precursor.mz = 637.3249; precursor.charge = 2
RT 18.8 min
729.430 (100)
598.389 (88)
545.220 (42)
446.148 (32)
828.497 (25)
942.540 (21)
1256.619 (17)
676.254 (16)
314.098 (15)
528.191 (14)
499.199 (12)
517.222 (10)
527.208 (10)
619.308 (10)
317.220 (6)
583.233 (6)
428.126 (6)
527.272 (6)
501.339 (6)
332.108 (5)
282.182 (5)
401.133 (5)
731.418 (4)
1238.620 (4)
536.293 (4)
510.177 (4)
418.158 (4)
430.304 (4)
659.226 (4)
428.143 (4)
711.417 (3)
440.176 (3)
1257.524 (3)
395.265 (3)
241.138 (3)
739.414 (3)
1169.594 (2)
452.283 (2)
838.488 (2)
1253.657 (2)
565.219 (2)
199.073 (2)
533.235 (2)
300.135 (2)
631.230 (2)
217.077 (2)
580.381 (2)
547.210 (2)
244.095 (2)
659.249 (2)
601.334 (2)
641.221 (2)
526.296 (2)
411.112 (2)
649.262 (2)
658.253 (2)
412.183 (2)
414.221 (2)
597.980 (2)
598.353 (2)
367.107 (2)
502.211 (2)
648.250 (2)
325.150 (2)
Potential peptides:
  DSENVMPALLGK [99%]
Elemental formula: C54H92N14O19S | Theoretical neutral mass: 1272.6384 Da | Explained intensity: 76% | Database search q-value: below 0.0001 | Taxon: Akkermansia muciniphila | Neutral mass: 1272.635 Da | Residues the ladder does not order: D1-S2, L10-K12
Peak identities: internal PAL 282.182; internal MPA 300.135; b3-H2O 314.098; y3 317.220; b3 332.108; internal PALL 395.265; a4 418.158; b4-H2O 428.143; y4 430.304; b4 446.148; internal PALLG 452.283; y5 501.339; a5 517.222; b5-H2O 527.208; b5-NH3 528.191; y10(2+) 536.293; b5 545.220; y6 598.389; b6-H2O 658.253; b6-NH3 659.226; b6 676.254; y7 729.430; y8 828.497; y9 942.540

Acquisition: The biological material was derived from Akkermansia muciniphila ATCC BAA-835. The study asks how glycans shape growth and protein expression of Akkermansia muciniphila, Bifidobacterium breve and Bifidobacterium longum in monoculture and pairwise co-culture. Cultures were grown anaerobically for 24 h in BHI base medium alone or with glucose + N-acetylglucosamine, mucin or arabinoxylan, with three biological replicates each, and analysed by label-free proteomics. The sample: strain: ATCC BAA-835; treatment: monoculture; medium: BHI base medium; material: cell pellet; time: 24 h. Proteins were subjected to digestion with trypsin. Measurements were performed with timsTOF Pro as the instrument.